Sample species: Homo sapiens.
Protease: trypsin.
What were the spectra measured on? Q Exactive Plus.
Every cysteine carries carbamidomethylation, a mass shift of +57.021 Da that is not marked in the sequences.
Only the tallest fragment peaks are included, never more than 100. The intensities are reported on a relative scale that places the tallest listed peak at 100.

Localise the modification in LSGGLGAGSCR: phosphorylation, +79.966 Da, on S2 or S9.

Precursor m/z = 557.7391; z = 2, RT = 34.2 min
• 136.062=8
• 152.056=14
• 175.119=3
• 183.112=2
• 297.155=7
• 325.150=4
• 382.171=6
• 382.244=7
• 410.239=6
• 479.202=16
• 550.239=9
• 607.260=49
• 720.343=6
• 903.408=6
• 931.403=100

The peptide is LS(ph)GGLGAGSCR, with the modification on S2. A modification at S2 accounts for y4 at 479.202, y5 at 550.239 and y6 at 607.260, whereas one at S9 does not.

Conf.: 99%
Identified fragments:
y1: 175.119
b2-H3PO4: 183.112
b4-H3PO4: 297.155
b5-H3PO4: 410.239
y4: 479.202
y5: 550.239
y6: 607.260
y7: 720.343
y10-H3PO4: 903.408